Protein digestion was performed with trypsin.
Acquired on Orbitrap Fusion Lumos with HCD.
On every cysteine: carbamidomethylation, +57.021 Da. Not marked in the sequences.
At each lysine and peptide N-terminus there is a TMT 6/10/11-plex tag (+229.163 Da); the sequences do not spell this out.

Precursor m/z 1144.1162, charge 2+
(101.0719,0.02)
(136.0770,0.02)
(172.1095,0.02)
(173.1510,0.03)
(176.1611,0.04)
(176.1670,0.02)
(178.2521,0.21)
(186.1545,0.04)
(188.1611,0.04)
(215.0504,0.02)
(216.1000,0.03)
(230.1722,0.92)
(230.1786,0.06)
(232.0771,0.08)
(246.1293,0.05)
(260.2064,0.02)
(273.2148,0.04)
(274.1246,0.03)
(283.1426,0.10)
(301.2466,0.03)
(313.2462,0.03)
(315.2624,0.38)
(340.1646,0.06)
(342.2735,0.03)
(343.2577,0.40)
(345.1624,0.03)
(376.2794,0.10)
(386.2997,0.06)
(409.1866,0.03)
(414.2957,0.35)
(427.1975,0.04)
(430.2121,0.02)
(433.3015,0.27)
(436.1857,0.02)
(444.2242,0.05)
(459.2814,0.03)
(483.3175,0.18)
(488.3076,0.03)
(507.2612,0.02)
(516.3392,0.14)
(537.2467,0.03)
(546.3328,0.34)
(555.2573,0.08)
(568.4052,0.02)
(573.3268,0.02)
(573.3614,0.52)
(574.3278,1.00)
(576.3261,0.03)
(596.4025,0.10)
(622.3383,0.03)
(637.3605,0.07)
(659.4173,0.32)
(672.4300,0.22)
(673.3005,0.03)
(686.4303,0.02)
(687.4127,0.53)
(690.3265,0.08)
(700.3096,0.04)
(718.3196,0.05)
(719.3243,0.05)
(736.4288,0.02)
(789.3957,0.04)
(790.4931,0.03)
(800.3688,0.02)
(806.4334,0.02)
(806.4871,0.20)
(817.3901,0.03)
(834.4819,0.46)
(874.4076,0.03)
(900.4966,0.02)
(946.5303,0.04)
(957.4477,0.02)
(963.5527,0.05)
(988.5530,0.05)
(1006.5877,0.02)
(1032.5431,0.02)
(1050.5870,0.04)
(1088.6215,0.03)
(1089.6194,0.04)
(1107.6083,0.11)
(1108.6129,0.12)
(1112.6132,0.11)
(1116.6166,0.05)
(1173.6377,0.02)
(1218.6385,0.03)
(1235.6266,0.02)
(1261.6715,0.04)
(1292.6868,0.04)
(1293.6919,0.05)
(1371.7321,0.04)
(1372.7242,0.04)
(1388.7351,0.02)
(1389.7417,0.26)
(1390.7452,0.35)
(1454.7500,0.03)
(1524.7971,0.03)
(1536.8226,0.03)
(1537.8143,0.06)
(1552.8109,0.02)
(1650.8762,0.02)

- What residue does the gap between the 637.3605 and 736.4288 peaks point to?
  Difference 99.0683, in line with valine (V) (residue mass 99.0684).

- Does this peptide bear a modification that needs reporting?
  Yes; oxidation on M15.

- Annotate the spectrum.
  * 376.2794 = y1 +K
* 433.3015 = y2 +G
* 637.3605 = y4 +GM[Oxidation]
* 736.4288 = y5 +V
* 343.2577 = b1 +I
* 414.2957 = b2 +A
* 574.3278 = b3 +C
* 687.4127 = b4 +I
* 834.4819 = b5 +F
* 988.5530 = b7 +PG
* 1116.6166 = b8 +Q
* 1173.6377 = b9 +G
* 1388.7351 = b11 +SQ
* 1650.8762 = b13 +YV
* 516.3392 = y3-64
* 573.3614 = y4-64
* 672.4300 = y5-64
* 963.5527 = y7-64
* 1050.5870 = y8-64
* 1107.6083 = y9-64
* 1292.6868 = y11-64
* 1389.7417 = y12-64
* 1536.8226 = y13-64
* 315.2624 = a1
* 386.2997 = a2
* 546.3328 = a3
* 659.4173 = a4
* 806.4871 = a5
* 1088.6215 = a8
* 216.1000 = internal SQ
* 232.0771 = internal AC
* 246.1293 = internal CI-28
* 274.1246 = internal CI
* 283.1426 = internal PGQ
* 340.1646 = internal PGQG
* 345.1624 = internal ACI
* 427.1975 = internal PGQGS
* 430.2121 = internal FPGQ
* 436.1857 = internal GSQY
* 555.2573 = internal PGQGSQ
* 101.0719 = imm(Q)
* 136.0770 = imm(Y)
* 230.1722 = intact tag
* 1089.6194 = a8 13C
* 1108.6129 = y9-64 13C
* 1293.6919 = y11-64 13C
* 1390.7452 = y12-64 13C

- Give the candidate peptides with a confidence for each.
  IACIFPGQGSQYVGM[Oxidation]GK
Certainty: firm, 99%

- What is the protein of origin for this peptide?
  Malonyl CoA-acyl carrier protein transacylase (Dhaf_3818, B8FRS4), residues 4 to 20.

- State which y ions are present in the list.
  y1, y2, y4 and y5.

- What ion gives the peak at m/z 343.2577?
  m/z 343.2577: b1, the first residue (I), charge 1+.

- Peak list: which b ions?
  b1, b2, b3, b4, b5, b7, b8, b9, b11 and b13.